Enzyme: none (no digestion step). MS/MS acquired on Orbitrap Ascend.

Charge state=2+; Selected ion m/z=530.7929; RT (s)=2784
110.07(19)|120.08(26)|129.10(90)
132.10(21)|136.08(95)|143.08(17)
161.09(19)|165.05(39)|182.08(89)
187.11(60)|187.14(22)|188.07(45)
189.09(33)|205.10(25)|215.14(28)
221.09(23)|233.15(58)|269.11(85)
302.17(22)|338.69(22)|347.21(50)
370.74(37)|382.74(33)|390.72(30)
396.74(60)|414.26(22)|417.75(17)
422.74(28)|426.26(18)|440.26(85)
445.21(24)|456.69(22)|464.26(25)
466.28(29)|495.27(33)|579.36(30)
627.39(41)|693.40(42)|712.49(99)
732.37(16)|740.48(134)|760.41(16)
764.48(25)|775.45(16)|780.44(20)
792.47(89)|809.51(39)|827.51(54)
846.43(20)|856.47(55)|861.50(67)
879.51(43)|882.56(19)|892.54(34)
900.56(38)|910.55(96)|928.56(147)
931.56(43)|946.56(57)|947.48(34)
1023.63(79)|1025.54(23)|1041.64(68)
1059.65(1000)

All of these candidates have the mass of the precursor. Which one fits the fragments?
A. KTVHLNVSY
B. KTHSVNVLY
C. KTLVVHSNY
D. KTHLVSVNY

A (KTVHLNVSY). How many b and y ions does each candidate match? 11 for A, 3 for B, 3 for C and 4 for D.

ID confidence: 0.99
Peak identities:
ion	m/z
H immonium	110.07
Y immonium	136.08
y1	182.08
y2	269.11
b6-NH3 2+	338.69
b6 2+	347.21
b7 2+	396.74
b8 2+	440.26
internal VHLN	464.26
b4	466.28
b5	579.36
b6	693.40
y6	732.37
a7	764.48
b7-NH3	775.45
b7	792.47
b8-H2O	861.50
b8	879.51
Another precursor seems to contribute: KTRQIISTI, 2+, precursor 530.33. Ions: y1 132.10, y2 233.15, b5 627.39, b6 740.48, b7 827.51, b8 928.56, y8 931.56